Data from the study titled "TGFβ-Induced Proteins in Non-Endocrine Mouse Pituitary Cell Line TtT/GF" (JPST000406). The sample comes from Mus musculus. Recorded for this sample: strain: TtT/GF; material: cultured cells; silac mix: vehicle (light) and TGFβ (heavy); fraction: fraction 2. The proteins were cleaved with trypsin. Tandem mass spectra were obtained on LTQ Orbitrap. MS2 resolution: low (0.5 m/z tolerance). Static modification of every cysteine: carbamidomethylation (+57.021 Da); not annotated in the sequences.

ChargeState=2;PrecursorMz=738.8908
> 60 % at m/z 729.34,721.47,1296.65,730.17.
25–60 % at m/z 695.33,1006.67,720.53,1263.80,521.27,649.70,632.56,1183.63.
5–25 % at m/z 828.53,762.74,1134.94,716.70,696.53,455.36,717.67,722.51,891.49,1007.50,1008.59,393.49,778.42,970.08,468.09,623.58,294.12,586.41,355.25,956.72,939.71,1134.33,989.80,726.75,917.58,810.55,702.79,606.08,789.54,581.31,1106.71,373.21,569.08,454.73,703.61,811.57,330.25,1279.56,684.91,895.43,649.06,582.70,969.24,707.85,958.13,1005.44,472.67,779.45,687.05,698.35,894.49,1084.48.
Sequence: NVEQDELQQVIR[Label:13C(6)] [secure, 99%]
Mods: a heavy SILAC label on R12
Formula: C55[13C]6H103N19O23
Monoisotopic mass: 1475.7675 Da
Precursor error: -0.3 ppm
Share of listed intensity explained: 35%
Backbone bonds with an ion: 10 of 11
Protein's organism: Mus musculus
Annotation: 393.49 is y3, 521.27 is y4, 649.70 is y5, 762.74 is y6, 891.49 is y7, 1006.67 is y8, 1134.94 is y9, 1263.80 is y10, 586.41 is b5, 828.53 is b7, 956.72 is b8, 1084.48 is b9, 1183.63 is b10, 1296.65 is b11, 698.35 is b6-NH3, 810.55 is b7-H2O, 632.56 is y10++ or y5-NH3, 1007.50 is y8 isotope